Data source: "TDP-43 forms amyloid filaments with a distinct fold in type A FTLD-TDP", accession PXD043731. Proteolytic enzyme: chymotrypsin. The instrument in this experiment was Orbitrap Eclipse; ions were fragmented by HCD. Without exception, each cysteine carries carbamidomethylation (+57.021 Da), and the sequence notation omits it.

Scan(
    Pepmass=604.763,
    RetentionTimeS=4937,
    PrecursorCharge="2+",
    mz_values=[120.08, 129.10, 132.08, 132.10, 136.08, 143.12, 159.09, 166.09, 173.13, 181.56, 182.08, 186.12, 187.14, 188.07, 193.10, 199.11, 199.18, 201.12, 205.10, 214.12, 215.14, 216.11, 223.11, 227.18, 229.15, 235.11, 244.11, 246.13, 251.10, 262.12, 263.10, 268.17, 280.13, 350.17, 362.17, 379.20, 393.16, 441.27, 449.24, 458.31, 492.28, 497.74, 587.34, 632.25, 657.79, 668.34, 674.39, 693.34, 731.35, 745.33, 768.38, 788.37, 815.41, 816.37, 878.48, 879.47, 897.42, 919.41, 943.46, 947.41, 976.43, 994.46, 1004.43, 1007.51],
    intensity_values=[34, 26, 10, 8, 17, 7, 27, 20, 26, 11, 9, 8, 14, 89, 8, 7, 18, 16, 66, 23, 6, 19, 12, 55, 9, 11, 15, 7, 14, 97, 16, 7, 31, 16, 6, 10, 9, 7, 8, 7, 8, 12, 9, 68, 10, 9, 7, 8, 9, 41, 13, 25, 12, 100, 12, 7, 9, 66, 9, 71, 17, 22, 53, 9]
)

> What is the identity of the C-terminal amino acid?
Tryptophan (W)

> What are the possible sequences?
  DRNMDIAMGW (99%)

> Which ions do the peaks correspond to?
205.10 (y(1)), 262.12 (y(2)), 393.16 (y(3)), 632.25 (b(5)), 745.33 (b(6)), 816.37 (b(7)), 947.41 (b(8)), 1004.43 (b(9)), 244.11 (y(2)-H2O), 788.37 (a(7)), 919.41 (a(8)), 976.43 (a(9)), 159.09 (imm W)

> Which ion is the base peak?
m/z 816.37, ion b(7), the first 7 residues (DRNMDIA), charge 1+.